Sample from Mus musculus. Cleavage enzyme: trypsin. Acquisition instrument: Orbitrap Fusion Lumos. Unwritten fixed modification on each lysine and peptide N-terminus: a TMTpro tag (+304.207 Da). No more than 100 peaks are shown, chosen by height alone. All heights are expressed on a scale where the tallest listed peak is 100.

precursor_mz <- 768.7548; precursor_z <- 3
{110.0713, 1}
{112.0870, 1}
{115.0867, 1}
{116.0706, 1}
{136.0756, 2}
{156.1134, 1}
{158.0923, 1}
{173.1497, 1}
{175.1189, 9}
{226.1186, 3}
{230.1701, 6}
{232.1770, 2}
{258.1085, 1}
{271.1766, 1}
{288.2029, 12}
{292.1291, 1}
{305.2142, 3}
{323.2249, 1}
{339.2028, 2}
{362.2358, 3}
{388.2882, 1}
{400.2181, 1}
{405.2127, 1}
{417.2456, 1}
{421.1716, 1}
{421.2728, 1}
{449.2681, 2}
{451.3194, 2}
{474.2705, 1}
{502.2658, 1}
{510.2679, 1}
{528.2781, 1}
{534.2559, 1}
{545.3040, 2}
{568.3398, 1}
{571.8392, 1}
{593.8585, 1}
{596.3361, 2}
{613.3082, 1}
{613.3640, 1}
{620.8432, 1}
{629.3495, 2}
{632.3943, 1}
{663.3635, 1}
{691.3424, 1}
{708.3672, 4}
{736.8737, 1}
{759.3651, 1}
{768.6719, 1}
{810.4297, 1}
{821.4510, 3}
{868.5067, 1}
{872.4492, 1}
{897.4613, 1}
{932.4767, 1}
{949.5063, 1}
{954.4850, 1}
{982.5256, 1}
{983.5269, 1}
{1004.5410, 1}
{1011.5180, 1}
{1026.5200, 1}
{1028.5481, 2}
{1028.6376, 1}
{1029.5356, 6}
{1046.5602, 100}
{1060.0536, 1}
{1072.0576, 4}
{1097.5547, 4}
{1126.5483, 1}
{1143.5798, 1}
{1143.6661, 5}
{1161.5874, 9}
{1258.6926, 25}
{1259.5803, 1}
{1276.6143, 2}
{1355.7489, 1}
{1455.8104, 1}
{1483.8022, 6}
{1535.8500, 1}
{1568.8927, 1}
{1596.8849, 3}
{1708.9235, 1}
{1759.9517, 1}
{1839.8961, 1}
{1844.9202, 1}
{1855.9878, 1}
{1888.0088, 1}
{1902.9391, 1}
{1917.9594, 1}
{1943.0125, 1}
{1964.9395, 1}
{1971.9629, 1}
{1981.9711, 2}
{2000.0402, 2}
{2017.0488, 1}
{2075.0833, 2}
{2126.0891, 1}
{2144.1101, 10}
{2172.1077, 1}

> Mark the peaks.
112.0870 [immonium R-NH3]; 136.0756 [immonium Y]; 158.0923 [y1-NH3]; 175.1189 [y1]; 226.1186 [int(PQ)]; 258.1085 [int(QE)]; 271.1766 [y2-NH3]; 288.2029 [y2]; 292.1291 [int(YQ)]; 305.2142 [intact tag]; 339.2028 [int(PQL)]; 362.2358 [b1]; 400.2181 [y3-NH3]; 405.2127 [int(QLY)]; 417.2456 [y3]; 421.1716 [int(YQE)]; 421.2728 [a2]; 449.2681 [b2]; 502.2658 [int(PQLY)]; 528.2781 [y4-NH3]; 534.2559 [int(LYQE)]; 545.3040 [y4]; 568.3398 [a3]; 596.3361 [b3]; 620.8432 [b6-H2O 2+]; 663.3635 [int(KDD)]; 691.3424 [y5-NH3]; 708.3672 [y5]; 759.3651 [int(PQLYQE)]; 810.4297 [int(FKDD)]; 821.4510 [y6]; 932.4767 [y7-NH3]; 949.5063 [y7]; 1028.5481 [y8-H2O]; 1028.6376 [b4]; 1029.5356 [y8-NH3]; 1046.5602 [y8]; 1143.5798 [y9-H2O]; 1143.6661 [b5]; 1161.5874 [y9]; 1258.6926 [b6]; 1259.5803 [y10-NH3]; 1276.6143 [y10]; 1355.7489 [b7]; 1455.8104 [a8]; 1483.8022 [b8]; 1568.8927 [a9]; 1596.8849 [b9]; 1708.9235 [y11]; 1759.9517 [b10]; 1855.9878 [y12]; 1888.0088 [b11]; 1943.0125 [y13]; 2000.0402 [b12-NH3]; 2017.0488 [b12]

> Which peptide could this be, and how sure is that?
GSFKDDPQLYQEIR, secure, 99%